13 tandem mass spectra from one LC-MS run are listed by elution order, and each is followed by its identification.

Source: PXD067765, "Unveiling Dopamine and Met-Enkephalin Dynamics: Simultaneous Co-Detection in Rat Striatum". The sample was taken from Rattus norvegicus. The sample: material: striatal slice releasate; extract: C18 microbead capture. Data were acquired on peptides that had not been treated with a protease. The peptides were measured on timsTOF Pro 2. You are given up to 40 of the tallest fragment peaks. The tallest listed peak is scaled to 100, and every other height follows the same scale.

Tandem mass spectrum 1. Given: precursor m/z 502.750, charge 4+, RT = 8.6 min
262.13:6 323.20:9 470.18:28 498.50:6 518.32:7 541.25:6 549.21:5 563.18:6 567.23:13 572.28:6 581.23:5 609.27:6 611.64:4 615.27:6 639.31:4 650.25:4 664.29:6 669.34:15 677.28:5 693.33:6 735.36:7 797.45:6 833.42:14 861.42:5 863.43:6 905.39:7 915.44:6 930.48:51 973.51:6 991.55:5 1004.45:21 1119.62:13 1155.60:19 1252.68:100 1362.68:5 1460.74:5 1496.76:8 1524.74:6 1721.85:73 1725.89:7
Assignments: y(2) +KD 262.13 | y(4) +KK 518.32 | y(7) +AED 833.42 | y(8) +P 930.48 | y(10) +PK 1155.60 | y(11) +P 1252.68 | y(13) +ED 1496.76 | y(15) +PQ 1721.85 | y(15)++ 861.42 | b(12)-NH3++ 615.27 | precursor-NH3++++ 498.50 | int PPK 323.20 | int PQED 470.18 | int PAEDK 541.25 | int PQEDP 567.23 | int PQEDPP 664.29 | int PAEDKK 669.34
Proposed sequence: ASQPQEDPPKPAEDKKKD
How sure: 0.90

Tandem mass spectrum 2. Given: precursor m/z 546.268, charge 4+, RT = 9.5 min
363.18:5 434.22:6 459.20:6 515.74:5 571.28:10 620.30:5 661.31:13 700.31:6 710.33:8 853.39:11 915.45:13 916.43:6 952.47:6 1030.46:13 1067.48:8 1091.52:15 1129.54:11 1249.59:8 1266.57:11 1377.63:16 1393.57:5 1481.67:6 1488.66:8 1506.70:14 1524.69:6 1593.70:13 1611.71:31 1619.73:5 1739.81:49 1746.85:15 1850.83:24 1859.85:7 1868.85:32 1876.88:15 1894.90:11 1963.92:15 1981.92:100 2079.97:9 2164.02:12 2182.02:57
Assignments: y(3) +KES 363.18 | y(4) +A 434.22 | y(5) +H 571.28 | y(6) +E 700.31 | y(8) +SK 915.45 | y(9) +D 1030.46 | y(9)++ 515.74 | y(10) +V 1129.54 | y(11) +H 1266.57 | y(13) +EE 1524.69 | y(14) +S 1611.71 | y(15) +K 1739.81 | y(16) +E 1868.85 | y(17) +L 1981.92 | y(17)+++ 661.31 | b(8) 916.43 | y(12)-H2O 1377.63 | y(13)-H2O 1506.70 | y(14)-H2O 1593.70 | y(16)-H2O 1850.83 | y(17)-H2O 1963.92 | b(11)-H2O 1249.59 | precursor++ 1091.52 | precursor 2182.02
Proposed sequence: TVLEKSEEHVDSKEHAKES
How sure: 0.99

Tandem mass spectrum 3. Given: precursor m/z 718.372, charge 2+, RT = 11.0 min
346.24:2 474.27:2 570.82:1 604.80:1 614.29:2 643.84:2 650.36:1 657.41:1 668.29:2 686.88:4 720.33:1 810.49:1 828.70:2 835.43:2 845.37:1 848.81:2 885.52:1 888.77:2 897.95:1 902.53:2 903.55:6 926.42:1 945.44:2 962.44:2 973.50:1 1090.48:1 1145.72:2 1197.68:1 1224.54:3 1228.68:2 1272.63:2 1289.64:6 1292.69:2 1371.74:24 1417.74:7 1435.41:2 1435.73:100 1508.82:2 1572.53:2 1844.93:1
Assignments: y(3) +KAK 346.24 | y(8) 902.53 | y(11) +M(ox)DK 1292.69 | b(8) 962.44 | b(9) +Q 1090.48 | b(11) +KA 1289.64 | y(8)-NH3 885.52 | y(11)-CH4SO 1228.68 | b(7)-H2O 845.37 | b(8)-NH3 945.44 | b(11)-NH3 1272.63 | precursor 1435.73
Proposed sequence: (ac)-TM(ox)DKSELVQKAK
How sure: 0.90

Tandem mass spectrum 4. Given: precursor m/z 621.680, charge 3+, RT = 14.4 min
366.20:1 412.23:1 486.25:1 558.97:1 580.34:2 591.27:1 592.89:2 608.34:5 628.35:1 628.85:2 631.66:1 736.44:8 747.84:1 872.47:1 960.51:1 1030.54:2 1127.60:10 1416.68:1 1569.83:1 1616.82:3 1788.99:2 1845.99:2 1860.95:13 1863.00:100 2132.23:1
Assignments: y(8) 872.47 | y(10) +AS 1030.54 | y(11) +P 1127.60 | y(12)++ +K 628.35 | b(4) 412.23 | b(6) +PV 608.34 | b(7) +K 736.44
Proposed sequence: RAPSPVKPASLERVEGLG
How sure: 0.90

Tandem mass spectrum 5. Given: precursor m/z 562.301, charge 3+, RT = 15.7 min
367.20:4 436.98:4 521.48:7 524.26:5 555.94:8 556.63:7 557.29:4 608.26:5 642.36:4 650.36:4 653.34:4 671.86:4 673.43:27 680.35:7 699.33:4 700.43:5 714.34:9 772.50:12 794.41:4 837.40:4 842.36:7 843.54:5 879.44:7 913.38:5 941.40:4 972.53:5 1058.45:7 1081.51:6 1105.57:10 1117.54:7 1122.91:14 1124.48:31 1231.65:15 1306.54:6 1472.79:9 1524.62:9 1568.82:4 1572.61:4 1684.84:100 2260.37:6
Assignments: y(6) 673.43 | y(7) +V 772.50 | y(8) +A 843.54 | y(12) 1231.65 | y(13)++ +Q 680.35 | y(14) +I 1472.79 | y(15)++ +D 794.41 | b(8) 842.36 | b(9) +A 913.38 | y(13)-NH3++ 671.86 | b(6)-H2O 608.26 | precursor-NH3+++ 556.63
Proposed sequence: PDIQGDSEAVSVRKLA
How sure: 0.90

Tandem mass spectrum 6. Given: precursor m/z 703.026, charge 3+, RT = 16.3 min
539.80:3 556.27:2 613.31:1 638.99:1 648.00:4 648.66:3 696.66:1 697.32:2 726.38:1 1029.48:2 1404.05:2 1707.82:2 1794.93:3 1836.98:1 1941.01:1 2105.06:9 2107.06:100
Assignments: y(4) 556.27 | y(6) +GI 726.38 | y(9) +SSE 1029.48 | y(11)++ +PV 613.31 | y(17) 1836.98 | b(11)++ 539.80 | b(18) 1794.93 | precursor 2107.06
Proposed sequence: AAQKNKGPSPVSSEGIKDFF
How sure: 0.90

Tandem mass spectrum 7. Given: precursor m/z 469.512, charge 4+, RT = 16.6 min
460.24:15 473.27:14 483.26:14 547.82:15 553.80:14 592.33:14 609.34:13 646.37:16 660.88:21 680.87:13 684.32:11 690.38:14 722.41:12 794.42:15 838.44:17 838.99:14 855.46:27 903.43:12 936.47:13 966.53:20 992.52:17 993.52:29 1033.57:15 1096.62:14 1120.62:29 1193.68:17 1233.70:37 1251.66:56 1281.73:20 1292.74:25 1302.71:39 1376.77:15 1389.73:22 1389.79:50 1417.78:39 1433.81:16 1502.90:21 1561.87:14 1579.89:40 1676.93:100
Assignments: y(6) 684.32 | y(11) 1251.66 | y(12)++ +K 690.38 | y(14) +SL 1579.89 | y(15) +P 1676.93 | y(8)-NH3 936.47 | y(14)-H2O 1561.87
Proposed sequence: TPPSLKAVQRIAESHLQ
How sure: 0.90

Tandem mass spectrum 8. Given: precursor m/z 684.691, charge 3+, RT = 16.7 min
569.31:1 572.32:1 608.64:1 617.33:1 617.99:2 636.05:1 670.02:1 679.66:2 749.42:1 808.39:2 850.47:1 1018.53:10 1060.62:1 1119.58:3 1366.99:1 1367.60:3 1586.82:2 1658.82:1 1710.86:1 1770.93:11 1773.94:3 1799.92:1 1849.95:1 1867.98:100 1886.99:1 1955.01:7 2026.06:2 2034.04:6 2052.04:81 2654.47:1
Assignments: y(7) 808.39 | y(9) +PL 1018.53 | y(10) +T 1119.58 | y(16) 1770.93 | y(17) +P 1867.98 | y(18) +S 1955.01 | b(15) 1586.82 | b(18) +SVN 1886.99 | y(17)-H2O 1849.95 | precursor 2052.04
Proposed sequence: PSPPSPIEKTPLGERSVNF
How sure: 0.90

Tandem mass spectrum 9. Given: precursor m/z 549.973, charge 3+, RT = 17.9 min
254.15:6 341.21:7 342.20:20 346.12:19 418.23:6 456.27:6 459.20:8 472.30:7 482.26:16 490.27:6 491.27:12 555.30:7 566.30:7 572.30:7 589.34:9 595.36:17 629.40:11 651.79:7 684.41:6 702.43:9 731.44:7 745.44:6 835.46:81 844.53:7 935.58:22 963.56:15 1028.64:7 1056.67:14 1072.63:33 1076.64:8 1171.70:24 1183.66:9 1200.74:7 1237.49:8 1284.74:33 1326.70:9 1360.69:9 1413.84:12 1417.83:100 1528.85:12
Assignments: y(6)++ 341.21 | y(8) +PG 835.46 | y(8)++ 418.23 | y(9) +K 963.56 | y(10) +L 1076.64 | y(11)++ +I 595.36 | y(13) +DL 1417.83 | b(3) +TED 346.12 | b(4) +L 459.20 | b(5) +I 572.30 | y(11)-H2O 1171.70 | y(14)-H2O 1528.85 | b(12)-H2O 1284.74 | int DLI 342.20 | int PGVVH 490.27 | int PGVVHV 589.34
Proposed sequence: TEDLILKPGVVHVID
How sure: 0.99

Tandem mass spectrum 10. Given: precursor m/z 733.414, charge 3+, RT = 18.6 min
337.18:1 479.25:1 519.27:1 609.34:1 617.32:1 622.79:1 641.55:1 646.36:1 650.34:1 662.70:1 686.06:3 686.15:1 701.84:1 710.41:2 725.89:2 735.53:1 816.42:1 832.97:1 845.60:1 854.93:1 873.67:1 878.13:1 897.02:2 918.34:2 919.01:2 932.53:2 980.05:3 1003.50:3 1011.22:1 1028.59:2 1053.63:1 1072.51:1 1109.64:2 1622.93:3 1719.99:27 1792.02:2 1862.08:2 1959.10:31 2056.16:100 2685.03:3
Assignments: y(10) 1053.63 | y(15) 1622.93 | y(16) +P 1719.99 | y(18) +AA 1862.08 | y(19) +P 1959.10 | y(19)++ 980.05 | y(20) +P 2056.16 | y(20)++ 1028.59 | y(20)+++ 686.06 | b(4) 337.18 | b(6) +AA 479.25 | b(18)-H2O 1792.02
Proposed sequence: AAPPAAPPVFPEVRVRPGSVLA
How sure: 0.90

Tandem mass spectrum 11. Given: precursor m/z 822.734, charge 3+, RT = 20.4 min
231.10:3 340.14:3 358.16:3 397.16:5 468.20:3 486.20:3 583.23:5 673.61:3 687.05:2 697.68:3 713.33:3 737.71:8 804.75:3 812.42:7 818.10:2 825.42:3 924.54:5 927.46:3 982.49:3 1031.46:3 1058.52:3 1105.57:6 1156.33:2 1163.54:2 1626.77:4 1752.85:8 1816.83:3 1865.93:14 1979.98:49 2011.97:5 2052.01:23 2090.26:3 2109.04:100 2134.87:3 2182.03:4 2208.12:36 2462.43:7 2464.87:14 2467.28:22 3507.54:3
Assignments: y(7) 927.46 | y(13)++ 812.42 | y(14) +E 1752.85 | y(15) +L 1865.93 | y(17) +AD 2052.01 | y(18) +G 2109.04 | y(19) +V 2208.12 | b(3) +EEV 358.16 | b(5) +GA 486.20 | y(16)-NH3++ 982.49 | b(3)-H2O 340.14 | b(4)-H2O 397.16 | b(5)-H2O 468.20 | b(6)-H2O 583.23 | b(15)-H2O++ 825.42 | a(2) 231.10
Proposed sequence: EEVGADLEQVEVLQKKFDDFQ
How sure: 0.90

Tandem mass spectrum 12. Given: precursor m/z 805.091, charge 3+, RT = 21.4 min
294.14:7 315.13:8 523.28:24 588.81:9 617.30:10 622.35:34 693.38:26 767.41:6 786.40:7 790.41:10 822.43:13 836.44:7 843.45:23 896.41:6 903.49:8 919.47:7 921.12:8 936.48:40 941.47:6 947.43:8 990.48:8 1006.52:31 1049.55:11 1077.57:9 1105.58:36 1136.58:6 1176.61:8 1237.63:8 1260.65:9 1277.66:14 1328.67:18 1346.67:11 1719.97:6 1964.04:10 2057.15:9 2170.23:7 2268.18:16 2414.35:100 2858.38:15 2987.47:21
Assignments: y(2) +FQ 294.14 | y(4) +TK 523.28 | y(5) +V 622.35 | y(6) +A 693.38 | y(7) +E 822.43 | y(8) +N 936.48 | y(9) +I 1049.55 | y(10) +S 1136.58 | y(11) +T 1237.63 | b(8) 843.45 | b(9) +Y 1006.52 | b(10) +V 1105.58 | b(11) +A 1176.61 | b(11)++ 588.81 | b(12) +T 1277.66 | b(12)-NH3 1260.65 | b(13)-H2O 1346.67 | a(10) 1077.57 | int NEA 315.13
Proposed sequence: GLTTKNLDYVATSINEAVTKFQ
How sure: 0.99

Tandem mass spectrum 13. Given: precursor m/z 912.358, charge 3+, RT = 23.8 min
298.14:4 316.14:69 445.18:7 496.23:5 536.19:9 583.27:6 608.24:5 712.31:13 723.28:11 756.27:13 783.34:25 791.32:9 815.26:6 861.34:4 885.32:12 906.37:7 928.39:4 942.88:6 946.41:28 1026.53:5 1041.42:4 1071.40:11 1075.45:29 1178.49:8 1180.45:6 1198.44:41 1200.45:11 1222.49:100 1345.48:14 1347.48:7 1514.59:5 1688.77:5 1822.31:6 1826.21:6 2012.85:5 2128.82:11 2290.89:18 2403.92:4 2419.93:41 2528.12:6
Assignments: y(3) +PEA 316.14 | y(4) +E 445.18 | y(5) +Y 608.24 | y(6) +D 723.28 | y(9) +GYQ 1071.40 | y(10) +E 1200.45 | b(5) 496.23 | b(6) +S 583.27 | b(7) +E 712.31 | b(8) +A 783.34 | b(9) +Y 946.41 | b(10) +E 1075.45 | b(11) +M(ox) 1222.49 | b(20) 2290.89 | b(21) +E 2419.93 | y(3)-H2O 298.14 | b(9)-H2O 928.39 | precursor-H2O+++ 906.37 | int QDYE 536.19
Proposed sequence: PVDPSSEAYEM(ox)PSEEGYQDYEPEA
How sure: 0.99